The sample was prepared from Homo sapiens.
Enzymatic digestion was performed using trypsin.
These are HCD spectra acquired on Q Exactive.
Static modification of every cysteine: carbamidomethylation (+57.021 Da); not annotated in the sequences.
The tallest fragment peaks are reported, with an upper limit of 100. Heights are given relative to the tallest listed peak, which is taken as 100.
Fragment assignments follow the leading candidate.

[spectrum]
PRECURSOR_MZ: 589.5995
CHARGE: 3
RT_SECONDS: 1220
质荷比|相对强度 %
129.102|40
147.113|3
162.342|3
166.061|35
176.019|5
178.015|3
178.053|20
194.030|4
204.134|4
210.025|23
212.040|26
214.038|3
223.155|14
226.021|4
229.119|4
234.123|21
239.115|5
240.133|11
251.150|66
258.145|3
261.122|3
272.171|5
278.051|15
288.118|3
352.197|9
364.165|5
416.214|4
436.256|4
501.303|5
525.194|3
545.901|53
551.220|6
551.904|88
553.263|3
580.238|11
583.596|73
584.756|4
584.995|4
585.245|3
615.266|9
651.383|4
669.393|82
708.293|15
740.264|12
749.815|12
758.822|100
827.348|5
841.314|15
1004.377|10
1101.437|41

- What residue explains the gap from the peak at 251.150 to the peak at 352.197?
  Observed difference: 101.047. Matching residue: threonine (T). Residue mass: 101.048.

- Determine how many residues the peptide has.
  A total of 15 residues.

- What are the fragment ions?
  147.113 [y1 +K], 204.134 [y2 +G], 364.165 [y3 +C], 580.238 [y5 +SE], 740.264 [y6 +C], 841.314 [y7 +T], 1004.377 [y8 +Y], 1101.437 [y9 +P], 551.220 [y9²⁺], 615.266 [y10²⁺ +K], 708.293 [y12²⁺ +GE], 758.822 [y13²⁺ +T], 827.348 [y14²⁺ +H], 551.904 [y14³⁺], 251.150 [b2 +IH], 352.197 [b3 +T], 129.102 [y1-H2O], 749.815 [y13-H2O²⁺], 223.155 [a2], 583.596 [p-H2O³⁺], 239.115 [int(HT)], 240.133 [int(EK-H2O)], 258.145 [int(EK)], 261.122 [int(PY)], 288.118 [int(TGE)], 416.214 [int(TGEK)]

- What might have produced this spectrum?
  {"IHTGEKPYTCSECGK": 0.98}